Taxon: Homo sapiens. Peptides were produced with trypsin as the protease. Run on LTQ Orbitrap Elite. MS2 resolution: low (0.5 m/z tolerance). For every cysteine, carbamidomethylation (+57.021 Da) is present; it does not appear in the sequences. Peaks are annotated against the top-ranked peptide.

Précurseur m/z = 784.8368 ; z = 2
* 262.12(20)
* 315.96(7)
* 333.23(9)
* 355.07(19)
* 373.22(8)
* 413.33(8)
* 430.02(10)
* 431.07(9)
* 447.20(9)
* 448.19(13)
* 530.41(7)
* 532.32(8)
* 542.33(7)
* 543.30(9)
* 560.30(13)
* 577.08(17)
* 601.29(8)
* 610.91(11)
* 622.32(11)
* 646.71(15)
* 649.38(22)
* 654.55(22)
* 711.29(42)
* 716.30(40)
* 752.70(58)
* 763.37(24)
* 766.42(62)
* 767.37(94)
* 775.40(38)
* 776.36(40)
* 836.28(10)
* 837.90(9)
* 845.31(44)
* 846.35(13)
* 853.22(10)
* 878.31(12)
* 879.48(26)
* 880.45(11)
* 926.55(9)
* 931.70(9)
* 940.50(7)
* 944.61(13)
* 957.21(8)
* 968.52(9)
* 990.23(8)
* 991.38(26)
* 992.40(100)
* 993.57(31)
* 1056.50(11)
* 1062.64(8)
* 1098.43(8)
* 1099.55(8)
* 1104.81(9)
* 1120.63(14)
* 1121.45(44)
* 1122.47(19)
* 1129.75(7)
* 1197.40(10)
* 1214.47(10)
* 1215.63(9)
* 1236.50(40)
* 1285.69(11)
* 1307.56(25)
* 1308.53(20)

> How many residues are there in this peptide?
13 residues.

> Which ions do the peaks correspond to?
355.07 = y3 | 601.29 = y5 | 716.30 = y6 | 845.31 = y7 | 992.40 = y8 | 1121.45 = y9 | 1236.50 = y10 | 1307.56 = y11 | 711.29 = y12 2+ | 262.12 = b2 | 333.23 = b3 | 448.19 = b4 | 577.08 = b5 | 853.22 = b7 | 1214.47 = b10 | 315.96 = b3-NH3 | 560.30 = b5-NH3 | 836.28 = b7-NH3 | 1098.43 = b9-NH3 | 1197.40 = b10-NH3 | 775.40 = precursor-H2O 2+ | 846.35 = y7 M+1 | 993.57 = y8 M+1 | 1122.47 = y9 M+1 | 1215.63 = b10 M+1 | 1308.53 = y11 M+1

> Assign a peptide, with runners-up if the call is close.
#1 FNADEFEDM(ox)VAEK(+8) (99%)

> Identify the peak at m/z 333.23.
That's b3 at m/z 333.23, in other words the first 3 residues (FNA), charge 1+.